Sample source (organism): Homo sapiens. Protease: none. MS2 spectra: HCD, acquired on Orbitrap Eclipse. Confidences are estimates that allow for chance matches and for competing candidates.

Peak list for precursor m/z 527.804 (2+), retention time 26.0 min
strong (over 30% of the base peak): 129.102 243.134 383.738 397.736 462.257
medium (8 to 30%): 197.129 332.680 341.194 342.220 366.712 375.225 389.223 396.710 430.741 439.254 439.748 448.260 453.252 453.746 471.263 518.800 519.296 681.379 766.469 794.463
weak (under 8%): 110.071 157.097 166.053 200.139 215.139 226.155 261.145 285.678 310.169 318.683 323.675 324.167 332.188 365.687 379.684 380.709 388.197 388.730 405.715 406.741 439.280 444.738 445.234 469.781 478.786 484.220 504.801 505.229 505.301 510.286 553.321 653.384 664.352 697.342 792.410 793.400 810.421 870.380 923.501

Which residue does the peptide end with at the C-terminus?
Leucine or isoleucine, L/I.

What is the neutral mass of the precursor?
(m/z − 1.00728) × 2 = 1053.593 Da.

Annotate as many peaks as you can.
243.13 -> y2-H2O, 397.74 -> b7++, 462.26 -> b8++, 794.46 -> b7, 681.38 -> b6, 389.22 -> b7-NH3++, 341.19 -> b6++, 332.68 -> b6-NH3++, 766.47 -> a7, 453.75 -> b8-NH3++, 519.30 -> parent-NH3++, 518.80 -> parent-H2O++, 453.25 -> b8-H2O++, 923.50 -> b8, 553.32 -> b5, 664.35 -> b6-NH3, 261.15 -> y2, 653.38 -> a6, 388.73 -> b7-H2O++, 439.28 -> b4, 332.19 -> b6-H2O++

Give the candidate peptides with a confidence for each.
GPRKNQIEI
Estimated confidence: 99%

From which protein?
TGF-beta-activated kinase 1 and MAP3K7-binding protein 2 (TAB2, Q9NYJ8), residues 320 to 328.

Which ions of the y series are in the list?
y2.

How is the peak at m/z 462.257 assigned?
Ion b8++ is the peak at m/z 462.257: the first 8 residues (GPRKNQIE), charge 2+.